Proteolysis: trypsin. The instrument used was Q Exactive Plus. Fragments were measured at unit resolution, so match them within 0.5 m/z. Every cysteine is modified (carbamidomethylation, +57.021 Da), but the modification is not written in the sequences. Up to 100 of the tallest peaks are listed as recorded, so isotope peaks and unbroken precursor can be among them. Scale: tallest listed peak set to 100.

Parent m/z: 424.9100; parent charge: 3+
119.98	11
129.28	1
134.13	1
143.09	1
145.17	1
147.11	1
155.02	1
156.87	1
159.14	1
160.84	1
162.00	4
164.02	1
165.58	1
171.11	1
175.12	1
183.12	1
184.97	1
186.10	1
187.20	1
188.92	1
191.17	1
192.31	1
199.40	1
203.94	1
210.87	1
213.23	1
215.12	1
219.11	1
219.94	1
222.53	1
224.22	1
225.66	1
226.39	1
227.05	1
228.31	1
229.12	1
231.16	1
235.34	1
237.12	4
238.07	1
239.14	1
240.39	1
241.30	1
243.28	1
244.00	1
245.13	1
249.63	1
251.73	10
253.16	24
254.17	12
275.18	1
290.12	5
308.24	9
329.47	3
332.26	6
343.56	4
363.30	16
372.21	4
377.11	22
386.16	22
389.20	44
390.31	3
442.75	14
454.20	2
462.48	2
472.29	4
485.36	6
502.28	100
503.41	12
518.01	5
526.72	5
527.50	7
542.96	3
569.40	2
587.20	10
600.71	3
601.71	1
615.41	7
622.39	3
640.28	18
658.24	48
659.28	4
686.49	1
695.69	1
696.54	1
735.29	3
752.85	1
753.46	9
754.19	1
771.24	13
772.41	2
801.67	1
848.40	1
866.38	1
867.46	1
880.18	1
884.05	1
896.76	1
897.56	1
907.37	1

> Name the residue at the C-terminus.
Lysine, K.

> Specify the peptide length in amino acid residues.
The peptide has 12 residues.

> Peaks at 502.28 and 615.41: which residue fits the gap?
Peak-to-peak difference 113.13; matches leucine or isoleucine (L/I), residue mass 113.08.

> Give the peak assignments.
389.20 y3 +NQK, 502.28 y4 +L, 251.73 y4(2+), 615.41 y5 +I, 308.24 y5(2+), 343.56 y6(2+) +A, 542.96 y10(2+), 472.29 b5, 587.20 b6 +D, 658.24 b7 +A, 771.24 b8 +I, 386.16 b8(2+), 442.75 b9(2+) +L, 372.21 y3-NH3, 454.20 b5-H2O, 640.28 b7-H2O, 753.46 b8-H2O, 377.11 b8-H2O(2+), 390.31 y3 M+1, 503.41 y4 M+1, 659.28 b7 M+1, 772.41 b8 M+1

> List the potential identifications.
#1 TSVAIDAILNQK [0.99]

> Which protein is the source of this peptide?
ATP synthase subunit alpha (atpA, P37808), residues 176 to 187.

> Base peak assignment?
m/z: 502.28 | Ion: y4 | Description: the last 4 residues (LNQK), charge 1+